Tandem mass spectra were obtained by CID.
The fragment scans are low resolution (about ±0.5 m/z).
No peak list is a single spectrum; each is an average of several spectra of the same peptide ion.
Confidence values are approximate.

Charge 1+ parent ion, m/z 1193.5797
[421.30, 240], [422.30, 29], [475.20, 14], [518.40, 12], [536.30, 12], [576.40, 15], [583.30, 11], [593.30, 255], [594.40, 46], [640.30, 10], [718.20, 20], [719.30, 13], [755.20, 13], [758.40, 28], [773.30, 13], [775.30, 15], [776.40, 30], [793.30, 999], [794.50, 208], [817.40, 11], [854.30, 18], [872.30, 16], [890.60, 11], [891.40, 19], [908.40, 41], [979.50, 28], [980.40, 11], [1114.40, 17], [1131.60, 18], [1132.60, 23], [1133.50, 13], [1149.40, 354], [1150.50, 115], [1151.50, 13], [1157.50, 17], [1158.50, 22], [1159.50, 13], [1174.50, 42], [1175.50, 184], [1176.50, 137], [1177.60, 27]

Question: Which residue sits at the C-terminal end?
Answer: Arginine, symbol R.

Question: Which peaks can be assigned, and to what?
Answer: y3 (421.30); y5 (593.30); y7 (793.30); y8 (908.40); y9 (979.50); parent-H2O (1175.50); y3 isotope (422.30); y5 isotope (594.40); y9 isotope (980.40)

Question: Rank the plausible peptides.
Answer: TLADAEGDVFR (confident, 99%)

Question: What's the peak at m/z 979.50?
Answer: m/z 979.50 is due to y9, that is, the last 9 residues (ADAEGDVFR), charge 1+.

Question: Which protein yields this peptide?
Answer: Methylmalonate-semialdehyde/malonate-semialdehyde dehydrogenase [acylating], mitochondrial (Aldh6a1, Q02253), residues 130 to 140.

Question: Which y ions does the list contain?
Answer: y3, y5, y7, y8 and y9.

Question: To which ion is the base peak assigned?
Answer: m/z 793.30 corresponds to y7, i.e. the last 7 residues (AEGDVFR), charge 1+.